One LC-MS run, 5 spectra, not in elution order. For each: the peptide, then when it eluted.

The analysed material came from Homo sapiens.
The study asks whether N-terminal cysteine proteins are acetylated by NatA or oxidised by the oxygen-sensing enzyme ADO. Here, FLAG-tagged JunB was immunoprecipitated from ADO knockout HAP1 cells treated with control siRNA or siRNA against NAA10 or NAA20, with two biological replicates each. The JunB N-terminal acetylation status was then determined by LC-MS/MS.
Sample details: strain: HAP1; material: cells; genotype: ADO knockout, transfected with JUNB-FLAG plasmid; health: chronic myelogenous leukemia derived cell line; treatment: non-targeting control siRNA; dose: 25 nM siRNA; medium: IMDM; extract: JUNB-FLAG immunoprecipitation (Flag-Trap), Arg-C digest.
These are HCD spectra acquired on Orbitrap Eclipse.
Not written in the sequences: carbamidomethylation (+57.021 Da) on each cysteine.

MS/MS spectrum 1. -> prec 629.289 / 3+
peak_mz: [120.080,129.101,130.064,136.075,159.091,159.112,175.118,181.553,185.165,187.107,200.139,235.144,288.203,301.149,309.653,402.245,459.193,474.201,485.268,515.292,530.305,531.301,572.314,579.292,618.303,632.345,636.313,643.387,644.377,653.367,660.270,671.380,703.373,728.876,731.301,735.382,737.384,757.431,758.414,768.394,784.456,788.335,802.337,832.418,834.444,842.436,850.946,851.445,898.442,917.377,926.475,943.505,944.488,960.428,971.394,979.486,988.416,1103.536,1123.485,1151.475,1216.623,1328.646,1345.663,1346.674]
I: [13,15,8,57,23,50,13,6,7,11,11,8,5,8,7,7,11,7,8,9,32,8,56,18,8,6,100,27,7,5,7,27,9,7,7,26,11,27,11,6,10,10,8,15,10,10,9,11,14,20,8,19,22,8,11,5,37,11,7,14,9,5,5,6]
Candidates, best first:
- WPDFNQEAYVGGTM[Oxidation]VR | secure
Peak assignments: Imm-F = 120.080, Imm-Y = 136.075, Imm-W = 159.091, y1 = 175.118, y6-H2O^2 = 309.653, internal-PDFN = 474.201, y5-CH4SO = 515.292, y6-CH4SO = 572.314, y5 = 579.292, y6-H2O = 618.303, y6 = 636.313, b5 = 660.270, y7-CH4SO = 671.380, internal-PDFNQE = 731.301, y7 = 735.382, b6 = 788.335, y8-CH4SO = 834.444, y8 = 898.442, b7 = 917.377, b8-NH3 = 971.394, b8 = 988.416, a9 = 1123.485, b9 = 1151.475
Probably co-isolated: SVNIKEICWNLQNIR [z=3] - b2 = 187.107, y2 = 288.203, b3 = 301.149, y3 = 402.245, y4 = 530.305, y5 = 643.387, y6 = 757.431, b7 = 784.456, y7 = 943.505, b8 = 944.488, y8 = 1103.536, y9 = 1216.623, y10 = 1345.663
Elution time: 56.6 minutes

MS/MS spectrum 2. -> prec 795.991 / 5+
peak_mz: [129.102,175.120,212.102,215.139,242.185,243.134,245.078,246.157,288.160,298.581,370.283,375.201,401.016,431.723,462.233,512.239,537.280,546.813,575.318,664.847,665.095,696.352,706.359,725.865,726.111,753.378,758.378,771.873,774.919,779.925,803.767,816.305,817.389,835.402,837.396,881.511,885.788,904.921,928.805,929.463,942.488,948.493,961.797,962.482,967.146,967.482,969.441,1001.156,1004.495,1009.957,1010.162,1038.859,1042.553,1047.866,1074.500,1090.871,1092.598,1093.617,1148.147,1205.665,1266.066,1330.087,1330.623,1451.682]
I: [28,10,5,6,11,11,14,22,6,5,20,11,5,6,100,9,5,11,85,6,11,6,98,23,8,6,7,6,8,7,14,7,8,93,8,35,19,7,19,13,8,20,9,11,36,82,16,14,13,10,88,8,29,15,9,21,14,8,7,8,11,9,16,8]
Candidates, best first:
- KLKPGEIDPNPETKPARPDPIDMDEDELEMLSEAR | secure
Peak assignments: y1 = 175.120, internal-PN = 212.102, internal-EI-CO = 215.139, b2 = 242.185, internal-EI = 243.134, internal-DE = 245.078, y2 = 246.157, y5^2 = 288.160, b3 = 370.283, y3 = 375.201, y4 = 462.233, internal-PGEID = 512.239, internal-PARPD = 537.280, b10^2 = 546.813, y5 = 575.318, y6 = 706.359, b22^3 = 803.767, y7-H2O = 817.389, y7 = 835.402, b8 = 881.511, b24^3 = 885.788, b25^3 = 928.805, y8 = 948.493, b26^3 = 967.146, b26^3 13C = 967.482, b27^3 = 1010.162, b28^3 = 1047.866, b29^3 = 1090.871
Elution time: 52.8 minutes

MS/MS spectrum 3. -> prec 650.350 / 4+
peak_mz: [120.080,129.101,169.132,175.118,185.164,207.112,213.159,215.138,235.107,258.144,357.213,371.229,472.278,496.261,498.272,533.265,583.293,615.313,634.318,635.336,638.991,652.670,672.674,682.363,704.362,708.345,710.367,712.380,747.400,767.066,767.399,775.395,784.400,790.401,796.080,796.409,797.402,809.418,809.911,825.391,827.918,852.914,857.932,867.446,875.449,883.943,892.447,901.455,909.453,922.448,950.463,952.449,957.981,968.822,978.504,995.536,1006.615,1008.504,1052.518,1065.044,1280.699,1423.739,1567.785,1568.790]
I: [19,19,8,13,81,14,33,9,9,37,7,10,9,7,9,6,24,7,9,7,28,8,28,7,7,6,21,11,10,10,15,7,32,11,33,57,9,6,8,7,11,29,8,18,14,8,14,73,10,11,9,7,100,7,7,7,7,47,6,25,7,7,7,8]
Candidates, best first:
- IVSGIITPIHEQWEKANVSSPHR | secure
Peak assignments: y1 = 175.118, a2 = 185.164, b2 = 213.159, internal-IT = 215.138, internal-EK = 258.144, b4 = 357.213, internal-SGII = 371.229, y4 = 496.261, y9^2 = 498.272, y5 = 583.293, y16^3 = 638.991, y17^3 = 672.674, y6 = 682.363, y18^3 = 710.367, y20^3 = 767.066, y20^3 13C = 767.399, y21^3 = 796.080, y7 = 796.409, y14^2 = 852.914, y8 = 867.446, y15^2 = 909.453, y16^2 = 957.981, y9-NH3 = 978.504, y9 = 995.536, y17^2 = 1008.504, y18^2 = 1065.044
Elution time: 41.9 minutes

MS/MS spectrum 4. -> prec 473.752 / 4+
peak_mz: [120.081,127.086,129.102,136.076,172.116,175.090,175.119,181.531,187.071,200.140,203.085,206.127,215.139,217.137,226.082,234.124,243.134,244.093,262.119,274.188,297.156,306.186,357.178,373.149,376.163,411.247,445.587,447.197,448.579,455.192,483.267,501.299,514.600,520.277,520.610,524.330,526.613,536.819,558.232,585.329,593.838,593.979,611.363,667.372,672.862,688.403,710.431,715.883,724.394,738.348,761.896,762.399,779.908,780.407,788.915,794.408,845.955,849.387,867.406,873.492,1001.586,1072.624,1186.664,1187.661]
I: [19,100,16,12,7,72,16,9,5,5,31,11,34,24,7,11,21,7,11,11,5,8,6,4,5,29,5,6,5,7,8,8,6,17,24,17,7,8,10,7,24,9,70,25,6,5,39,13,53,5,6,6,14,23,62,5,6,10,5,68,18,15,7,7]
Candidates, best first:
- AMIENFNAKYVSLHVR | secure
Peak assignments: Imm-F = 120.081, Imm-Y = 136.076, a2 = 175.090, y1 = 175.119, internal-AK = 200.140, b2 = 203.085, y3^2 = 206.127, internal-IE-CO = 215.139, internal-EN-H2O = 226.082, internal-NF-CO = 234.124, internal-IE = 243.134, internal-EN = 244.093, internal-NF = 262.119, y2 = 274.188, y5^2 = 306.186, internal-IEN = 357.178, internal-NFN = 376.163, y3 = 411.247, internal-NFNA = 447.197, y12^3 = 483.267, y8^2 = 501.299, y4 = 524.330, y9^2 = 536.819, y10-NH3^2 = 585.329, y10^2 = 593.838, y5 = 611.363, y11^2 = 667.372, y6 = 710.431, y12-NH3^2 = 715.883, y12^2 = 724.394, y13-H2O^2 = 779.908, y13-NH3^2 = 780.407, y13^2 = 788.915, y7 = 873.492, y8 = 1001.586, y9 = 1072.624, y10 = 1186.664, y10 13C = 1187.661
Elution time: 44.3 minutes

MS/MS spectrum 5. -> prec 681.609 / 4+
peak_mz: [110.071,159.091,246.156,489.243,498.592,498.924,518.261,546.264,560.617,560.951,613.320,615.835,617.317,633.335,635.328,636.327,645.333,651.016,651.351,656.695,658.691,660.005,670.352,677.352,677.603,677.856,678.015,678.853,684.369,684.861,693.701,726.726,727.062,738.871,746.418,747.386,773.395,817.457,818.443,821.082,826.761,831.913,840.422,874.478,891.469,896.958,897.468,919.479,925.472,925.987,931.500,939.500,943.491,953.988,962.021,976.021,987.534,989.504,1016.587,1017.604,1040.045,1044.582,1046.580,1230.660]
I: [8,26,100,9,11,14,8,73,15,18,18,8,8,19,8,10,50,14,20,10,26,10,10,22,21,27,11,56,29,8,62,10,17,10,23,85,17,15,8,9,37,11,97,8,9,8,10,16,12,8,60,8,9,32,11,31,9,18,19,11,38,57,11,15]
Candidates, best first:
- IREFSLAGGIWHGRAEGLQVGQDAR | secure
Peak assignments: Imm-H = 110.071, Imm-W = 159.091, y2 = 246.156, y4 = 489.243, y14^3 = 498.592, y14^3 13C = 498.924, y5 = 546.264, y15^3 = 560.617, y15^3 13C = 560.951, b17^3 = 613.320, b11^2 = 615.835, y17^3 = 617.317, b5 = 633.335, y18^3 = 636.327, y6 = 645.333, b18^3 = 651.016, b18^3 13C = 651.351, y19^3 = 660.005, p-NH3^4 = 677.352, p-NH3^4 13C = 677.603, p-NH3^4 13C2 = 677.856, y13^2 = 678.853, b12^2 = 684.369, b19^3 = 693.701, b20^3 = 726.726, b20^3 13C = 727.062, y14-NH3^2 = 738.871, b6 = 746.418, y14^2 = 747.386, y7 = 773.395, b7 = 817.457, b23^3 = 826.761, y15-NH3^2 = 831.913, y15^2 = 840.422, b8 = 874.478, y16^2 = 896.958, b17^2 = 919.479, y17^2 = 925.472, b9 = 931.500, y9 = 943.491, y18^2 = 953.988, b18^2 = 976.021, y19^2 = 989.504, a10 = 1016.587, b19^2 = 1040.045, b10 = 1044.582, b11 = 1230.660
Elution time: 47.4 minutes